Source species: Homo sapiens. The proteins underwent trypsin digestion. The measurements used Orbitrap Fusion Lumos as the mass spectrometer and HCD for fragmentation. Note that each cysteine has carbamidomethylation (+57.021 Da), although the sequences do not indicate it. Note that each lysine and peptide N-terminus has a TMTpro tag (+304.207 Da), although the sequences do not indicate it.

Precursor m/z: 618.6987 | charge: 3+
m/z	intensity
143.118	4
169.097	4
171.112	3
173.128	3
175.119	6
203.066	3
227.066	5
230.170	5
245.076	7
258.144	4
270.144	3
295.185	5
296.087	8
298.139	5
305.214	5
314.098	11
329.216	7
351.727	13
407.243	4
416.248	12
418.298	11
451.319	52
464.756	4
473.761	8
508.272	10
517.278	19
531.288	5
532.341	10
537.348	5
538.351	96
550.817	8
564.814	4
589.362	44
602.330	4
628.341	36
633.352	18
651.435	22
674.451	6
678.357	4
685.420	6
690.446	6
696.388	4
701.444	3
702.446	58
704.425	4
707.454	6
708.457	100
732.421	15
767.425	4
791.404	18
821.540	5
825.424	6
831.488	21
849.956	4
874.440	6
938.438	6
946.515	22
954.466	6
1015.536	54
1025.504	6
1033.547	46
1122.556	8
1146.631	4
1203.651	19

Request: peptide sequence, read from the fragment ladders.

Converting the precursor at m/z 618.6987 (3+) to neutral mass gives 1853.074 Da.

Starting from water plus a proton (19.018), the y series reads from the C-terminus:
y1 451.319: +432.301 = K(+304.21)
y2 538.351: +87.032 = S
y3 651.435: +113.084 = L/I
y4 708.457: +57.022 = G
y5 821.540: +113.083 = L/I
Remainder from the last y ion to MH+: 1032.54 = a stretch that the mass alone does not identify

b ions, from the N-terminus, starting at a proton (1.007):
b1 418.298: +417.291 = L/I with the terminal +304.21
b2 532.341: +114.043 = N
b3 589.362: +57.021 = G
b4 702.446: +113.084 = L/I
b5 831.488: +129.042 = E
b6 946.515: +115.027 = D
b7 1033.547: +87.032 = S
b8 1146.631: +113.084 = L/I
b9 1203.651: +57.020 = G
Mass difference, last b ion to MH+ minus H2O: 632.42 = a stretch that the mass alone does not identify

Spectrum assigned to LNGLEDSIGLSK (calc. 1853.076 Da). The masses do not tell L from I, so that choice is not read from the ladders.

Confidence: 99%
Peak labels: 143.12 GL-CO internal; 171.11 GL internal; 203.07 DS internal; 227.07 ED-H2O internal; 245.08 ED internal; 258.14 SIG internal; 305.21 intact tag; 418.30 b1; 451.32 y1; 532.34 b2; 538.35 y2; 589.36 b3; 651.44 y3; 674.45 a4; 685.42 b4-NH3; 690.45 y4-H2O; 702.45 b4; 708.46 y4; 821.54 y5; 831.49 b5; 946.52 b6; 1015.54 b7-H2O; 1033.55 b7; 1146.63 b8; 1203.65 b9